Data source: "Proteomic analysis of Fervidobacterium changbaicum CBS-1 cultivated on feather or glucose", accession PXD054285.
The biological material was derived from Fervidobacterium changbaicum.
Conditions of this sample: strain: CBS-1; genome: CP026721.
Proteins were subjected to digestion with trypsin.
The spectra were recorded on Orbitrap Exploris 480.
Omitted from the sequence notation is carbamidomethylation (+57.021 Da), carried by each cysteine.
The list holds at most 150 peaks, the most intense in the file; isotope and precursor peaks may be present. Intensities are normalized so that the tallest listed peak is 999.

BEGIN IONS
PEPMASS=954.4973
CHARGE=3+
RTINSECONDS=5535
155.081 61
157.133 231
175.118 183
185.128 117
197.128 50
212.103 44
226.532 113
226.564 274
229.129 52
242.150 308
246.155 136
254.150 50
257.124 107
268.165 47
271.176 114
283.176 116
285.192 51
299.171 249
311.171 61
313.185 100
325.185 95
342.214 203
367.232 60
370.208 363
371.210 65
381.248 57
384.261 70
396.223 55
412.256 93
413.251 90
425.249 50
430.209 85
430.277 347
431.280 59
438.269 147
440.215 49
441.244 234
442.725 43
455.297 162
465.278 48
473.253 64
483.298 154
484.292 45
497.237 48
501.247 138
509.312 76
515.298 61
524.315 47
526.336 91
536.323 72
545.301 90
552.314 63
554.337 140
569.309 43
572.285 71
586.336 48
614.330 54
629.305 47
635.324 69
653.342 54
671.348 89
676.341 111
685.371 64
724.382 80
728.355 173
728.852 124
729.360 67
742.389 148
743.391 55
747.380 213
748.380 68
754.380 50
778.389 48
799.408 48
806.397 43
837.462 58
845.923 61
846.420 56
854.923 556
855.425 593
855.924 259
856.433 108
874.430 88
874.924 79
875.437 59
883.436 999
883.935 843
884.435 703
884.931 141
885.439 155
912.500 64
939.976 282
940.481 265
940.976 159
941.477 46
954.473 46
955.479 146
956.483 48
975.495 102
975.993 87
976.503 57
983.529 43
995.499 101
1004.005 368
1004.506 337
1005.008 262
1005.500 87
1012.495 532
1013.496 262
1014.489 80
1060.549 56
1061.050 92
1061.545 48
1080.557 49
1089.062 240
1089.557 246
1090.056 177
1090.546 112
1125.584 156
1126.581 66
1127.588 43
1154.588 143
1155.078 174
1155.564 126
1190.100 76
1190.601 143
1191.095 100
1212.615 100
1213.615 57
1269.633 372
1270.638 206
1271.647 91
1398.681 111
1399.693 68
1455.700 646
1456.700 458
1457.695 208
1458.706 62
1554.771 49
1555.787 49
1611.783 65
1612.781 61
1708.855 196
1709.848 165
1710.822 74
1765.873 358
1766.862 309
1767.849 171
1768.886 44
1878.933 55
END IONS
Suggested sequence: AIGAGLAMGIGAIGPGVGEGSIGAHAMDAIAR (very strong)
Modified residues: none
Chemical formula: C122H205N37O38S2
Calculated monoisotopic mass: 2860.4688 Da
Error: +0.5 ppm
From protein: ATP synthase subunit c (atpE, A0ABX5QTZ1)
Residues: 17-48
Organism: Fervidobacterium changbaicum
Observed mass: 2860.470 Da
Peak labels: 155.081 is int GP, 157.133 is a2, 175.118 is y1, 185.128 is b2, 212.103 is int GPG, 229.129 is y2-NH3, 242.150 is b3, 246.155 is y2, 254.150 is int PGV, 268.165 is int IGP, 285.192 is a4, 299.171 is int IGAG, 311.171 is int GPGV, 313.185 is b4, 325.185 is int IGPG, 342.214 is y3-NH3, 370.208 is b5, 371.210 is b5 M+1, 413.251 is y4-NH3, 430.277 is y4, 431.280 is y4 M+1, 440.215 is int PGVGE, 442.725 is y8++, 455.297 is a6, 465.278 is b6-H2O, 483.298 is b6, 497.237 is int PGVGEG, 526.336 is a7, 536.323 is b7-H2O, 545.301 is y5, 554.337 is b7, 635.324 is y13++, 676.341 is y6, 685.371 is b8, 724.382 is b9-H2O, 728.355 is y15++, 728.852 is y15++ M+1, 729.360 is y15++ M+2, 742.389 is b9, 743.391 is b9 M+1, 747.380 is y7, 748.380 is y7 M+1, 806.397 is y17++, 837.462 is b10-H2O, 845.923 is y18-H2O++, 846.420 is y18-H2O++ M+1, 854.923 is y18++, 855.425 is y18++ M+1, 855.924 is y18++ M+2, 856.433 is y18++ M+3, 874.430 is y19-H2O++, 883.436 is y19++, 883.935 is y19++ M+1, 884.435 is y19++ M+2, 884.931 is y19++ M+3, 912.500 is b11, 939.976 is y20++, 940.481 is y20++ M+1, 940.976 is y20++ M+2, 941.477 is y20++ M+3, 975.495 is y21++, 975.993 is y21++ M+1, 976.503 is y21++ M+2, 983.529 is b12, 995.499 is y22-NH3++, 1004.005 is y22++, 1004.506 is y22++ M+1, 1005.008 is y22++ M+2, 1012.495 is y10, 1013.496 is y10 M+1, 1060.549 is y23++, 1061.050 is y23++ M+1, 1061.545 is y23++ M+2, 1080.557 is y24-NH3++, 1089.062 is y24++, 1089.557 is y24++ M+1, 1090.056 is y24++ M+2, 1125.584 is y11, 1126.581 is y11 M+1, 1127.588 is y11 M+2, 1154.588 is y25++, 1190.100 is y26++, 1190.601 is y26++ M+1, 1191.095 is y26++ M+2, 1212.615 is y12, 1213.615 is y12 M+1, 1269.633 is y13, 1270.638 is y13 M+1, 1271.647 is y13 M+2, 1398.681 is y14, 1399.693 is y14 M+1, 1455.700 is y15, 1456.700 is y15 M+1, 1457.695 is y15 M+2, 1458.706 is y15 M+3, 1554.771 is y16, 1555.787 is y16 M+1, 1611.783 is y17, 1612.781 is y17 M+1, 1708.855 is y18, 1709.848 is y18 M+1, 1765.873 is y19, 1766.862 is y19 M+1, 1878.933 is y20